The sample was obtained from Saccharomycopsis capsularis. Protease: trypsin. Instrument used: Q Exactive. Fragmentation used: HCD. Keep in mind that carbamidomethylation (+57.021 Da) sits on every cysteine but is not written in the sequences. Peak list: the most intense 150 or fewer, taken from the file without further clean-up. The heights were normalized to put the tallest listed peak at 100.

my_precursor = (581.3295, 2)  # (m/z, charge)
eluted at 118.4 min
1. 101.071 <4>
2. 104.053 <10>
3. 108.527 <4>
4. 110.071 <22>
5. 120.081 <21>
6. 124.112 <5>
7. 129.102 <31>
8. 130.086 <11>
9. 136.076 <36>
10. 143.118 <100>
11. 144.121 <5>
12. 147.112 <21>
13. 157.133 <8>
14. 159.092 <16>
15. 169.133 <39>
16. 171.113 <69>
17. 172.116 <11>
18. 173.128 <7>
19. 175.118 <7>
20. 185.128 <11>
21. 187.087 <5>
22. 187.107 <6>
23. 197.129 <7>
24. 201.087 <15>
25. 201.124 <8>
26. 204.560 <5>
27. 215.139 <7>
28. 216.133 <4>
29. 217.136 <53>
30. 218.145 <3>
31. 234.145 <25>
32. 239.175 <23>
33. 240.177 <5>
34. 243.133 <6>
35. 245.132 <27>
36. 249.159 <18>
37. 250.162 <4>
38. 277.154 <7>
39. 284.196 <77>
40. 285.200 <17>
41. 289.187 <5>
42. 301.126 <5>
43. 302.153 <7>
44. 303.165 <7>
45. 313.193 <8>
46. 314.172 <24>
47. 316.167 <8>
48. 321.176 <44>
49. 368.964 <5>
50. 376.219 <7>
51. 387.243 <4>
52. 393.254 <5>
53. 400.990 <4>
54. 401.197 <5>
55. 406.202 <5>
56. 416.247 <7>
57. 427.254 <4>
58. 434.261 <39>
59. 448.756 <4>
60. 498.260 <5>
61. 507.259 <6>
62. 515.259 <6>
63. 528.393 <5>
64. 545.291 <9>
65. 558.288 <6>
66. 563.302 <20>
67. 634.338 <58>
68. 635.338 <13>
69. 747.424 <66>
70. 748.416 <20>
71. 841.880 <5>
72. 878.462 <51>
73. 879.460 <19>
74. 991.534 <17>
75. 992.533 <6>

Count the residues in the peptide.
Peptide length = 11 residues.

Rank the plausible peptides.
{"GLLMLAQ[+0.9840]LSSK": "confident, 99%"}

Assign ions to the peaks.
{"143.12": "a2", "284.20": "b3", "171.11": "b2", "747.42": "y7", "634.34": "y6", "217.14": "int LM-CO", "878.46": "y8", "321.18": "y3", "434.26": "y4", "129.10": "y1-H2O", "245.13": "int LM", "234.15": "y2", "314.17": "int LAQ[+0.9840]", "147.11": "y1", "563.30": "y5", "879.46": "y8 M+1", "285.20": "b3 M+1", "201.09": "int AQ[+0.9840]", "635.34": "y6 M+1", "172.12": "b2 M+1", "130.09": "y1-NH3", "185.13": "int LA", "104.05": "imm(M)", "545.29": "y5-H2O", "157.13": "int LA-CO", "316.17": "int MLA", "201.12": "int LS", "215.14": "int Q[+0.9840]L-CO", "303.17": "y3-H2O", "416.25": "y4-H2O", "173.13": "int LS-CO", "243.13": "int Q[+0.9840]L", "144.12": "a2 M+1", "216.13": "y2-H2O", "427.25": "int LAQ[+0.9840]L"}

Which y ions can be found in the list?
y1, y2, y3, y4, y5, y6, y7 and y8.